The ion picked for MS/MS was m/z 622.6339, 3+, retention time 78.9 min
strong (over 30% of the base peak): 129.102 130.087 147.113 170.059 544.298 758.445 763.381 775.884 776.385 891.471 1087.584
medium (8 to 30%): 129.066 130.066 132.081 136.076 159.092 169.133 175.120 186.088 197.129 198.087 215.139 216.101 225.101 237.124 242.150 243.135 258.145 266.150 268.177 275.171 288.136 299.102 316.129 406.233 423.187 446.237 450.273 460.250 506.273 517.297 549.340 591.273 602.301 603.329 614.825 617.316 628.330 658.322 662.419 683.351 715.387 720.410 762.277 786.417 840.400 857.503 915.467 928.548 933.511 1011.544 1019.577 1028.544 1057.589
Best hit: WEGQYDPVKGAEIMSR (confident, 99%)
Precursor mass error: +1.1 ppm
Matched intensity: 34%
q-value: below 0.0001
Protein match: GltT (BATR1942_02725, A0ABN3Z761)
Protein's organism: Bacillus atrophaeus
Observed mass: 1864.880 Da
Residues the ladder does not order: G3-Q4, Y5-D6, P7-V8, G10-E12, I13-S15
Fragment matches: 175.120 = y1 +R | 506.273 = y4 +IMS | 763.381 = y7 +GAE | 891.471 = y8 +K | 446.237 = y8++ | 1087.584 = y10 +PV | 544.298 = y10++ | 683.351 = y12++ +YD | 775.884 = y14++ +GQ | 840.400 = y15++ +E | 316.129 = b2 +WE | 617.316 = y5-H2O | 762.277 = b6-NH3 | 288.136 = a2 | 136.076 = immonium Y | 159.092 = immonium W | 776.385 = y14++ iso1
Another precursor seems to contribute: KRPGVC(+57.02)LEAVLQLEQK/3 at m/z 623.35, with 147.113 = y1 | 275.171 = y2 | 517.297 = y4 | 857.503 = y7 | 928.548 = y8 | 1011.544 = b9 | 1057.589 = y9

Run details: The sample was obtained from Bacillus atrophaeus ATCC 9372. Experimental condition: strain: ATCC 9372; material: spores; extract: SDS-PAGE single band, trypsin digest. Digestion enzyme: trypsin. Spectra were acquired on Q Exactive HF.